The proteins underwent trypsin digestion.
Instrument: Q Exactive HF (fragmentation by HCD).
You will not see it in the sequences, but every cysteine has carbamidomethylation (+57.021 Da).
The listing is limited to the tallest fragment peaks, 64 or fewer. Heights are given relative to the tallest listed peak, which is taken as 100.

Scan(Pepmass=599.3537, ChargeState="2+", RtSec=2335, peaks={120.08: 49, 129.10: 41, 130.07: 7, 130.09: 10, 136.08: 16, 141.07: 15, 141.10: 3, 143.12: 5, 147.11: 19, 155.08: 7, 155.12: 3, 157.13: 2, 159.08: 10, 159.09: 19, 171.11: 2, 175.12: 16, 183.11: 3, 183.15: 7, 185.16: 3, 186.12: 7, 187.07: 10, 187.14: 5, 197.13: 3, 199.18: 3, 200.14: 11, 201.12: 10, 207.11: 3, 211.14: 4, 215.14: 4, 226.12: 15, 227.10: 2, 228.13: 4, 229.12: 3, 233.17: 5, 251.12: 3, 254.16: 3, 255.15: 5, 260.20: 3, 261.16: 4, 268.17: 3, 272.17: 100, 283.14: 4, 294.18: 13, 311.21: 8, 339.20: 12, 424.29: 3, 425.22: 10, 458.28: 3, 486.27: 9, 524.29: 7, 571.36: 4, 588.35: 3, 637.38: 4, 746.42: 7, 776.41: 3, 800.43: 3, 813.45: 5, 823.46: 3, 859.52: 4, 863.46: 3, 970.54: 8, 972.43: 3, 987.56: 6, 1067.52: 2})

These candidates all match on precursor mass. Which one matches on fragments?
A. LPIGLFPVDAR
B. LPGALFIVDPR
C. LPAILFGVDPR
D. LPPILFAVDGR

Choose B, LPGALFIVDPR.

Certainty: near certain
Explained peaks:
y1	175.12
y2	272.17
y4	486.27
y6	746.42
y9	987.56
b2	211.14
b3	268.17
b4	339.20
y2-17	255.15
y9-17	970.54
a2	183.15
a4	311.21
int(PG)	155.08
int(PGA)	226.12
int(LF-28)	233.17
int(LF)	261.16
immonium F	120.08